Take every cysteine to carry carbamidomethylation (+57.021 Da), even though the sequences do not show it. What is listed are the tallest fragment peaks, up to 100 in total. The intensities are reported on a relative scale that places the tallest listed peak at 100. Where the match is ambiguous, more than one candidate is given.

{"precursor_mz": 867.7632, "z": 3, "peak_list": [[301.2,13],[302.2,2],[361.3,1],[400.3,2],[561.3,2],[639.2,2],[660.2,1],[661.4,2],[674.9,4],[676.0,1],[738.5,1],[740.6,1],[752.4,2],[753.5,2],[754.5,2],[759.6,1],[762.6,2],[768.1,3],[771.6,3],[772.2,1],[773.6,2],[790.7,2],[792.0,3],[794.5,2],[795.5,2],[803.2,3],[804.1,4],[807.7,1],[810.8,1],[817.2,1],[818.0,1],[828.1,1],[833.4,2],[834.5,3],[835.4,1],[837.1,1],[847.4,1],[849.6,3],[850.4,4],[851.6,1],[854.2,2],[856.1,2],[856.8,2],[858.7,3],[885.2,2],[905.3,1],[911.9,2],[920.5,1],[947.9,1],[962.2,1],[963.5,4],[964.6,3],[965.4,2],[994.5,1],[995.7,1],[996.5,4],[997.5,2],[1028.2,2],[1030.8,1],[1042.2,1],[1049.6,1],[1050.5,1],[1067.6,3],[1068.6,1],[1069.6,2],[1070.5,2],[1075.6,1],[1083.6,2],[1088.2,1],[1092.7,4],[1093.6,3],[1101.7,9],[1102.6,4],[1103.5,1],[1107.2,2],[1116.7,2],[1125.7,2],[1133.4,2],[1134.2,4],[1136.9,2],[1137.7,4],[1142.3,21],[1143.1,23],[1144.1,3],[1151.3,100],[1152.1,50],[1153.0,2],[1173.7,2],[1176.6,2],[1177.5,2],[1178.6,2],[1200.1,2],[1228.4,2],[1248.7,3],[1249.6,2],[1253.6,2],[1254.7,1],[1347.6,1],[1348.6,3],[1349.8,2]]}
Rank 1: LSDHLADPTVNNAWAYATNFVPGK
Confidence in the match: 0.99
PTMs: none | Monoisotopic mass: 2600.2660 Da | Explained intensity: 43% | Backbone bonds with an ion: 10 of 23 | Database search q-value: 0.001 | Neutral mass: 2600.268 Da | Termini: one end was not made by the enzyme | Residues whose order the peaks leave open: L1-P8, T9-A13, A17-T18, P22-G23
Peaks accounted for:
301.2  y3
661.4  y6
833.4  y8
996.5  y9
1067.6  y10
1253.6  y11
849.6  b8
1348.6  b13
674.9  b13++
1028.2  b19++
1101.7  b20++
1151.3  b21++
1228.4  b23++
1142.3  b21-H2O++
997.5  y9 M+1
1068.6  y10 M+1
1254.7  y11 M+1
1349.8  b13 M+1

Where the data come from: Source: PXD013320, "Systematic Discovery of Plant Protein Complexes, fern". Sample source (organism): Ceratopteris richardii. Sample conditions: run type: fraction series; material: frond extract; extract: native extract, size exclusion chromatography. Peptides were produced with trypsin as the protease. The instrument was Orbitrap Fusion. Fragments were measured at unit resolution, so match them within 0.5 m/z.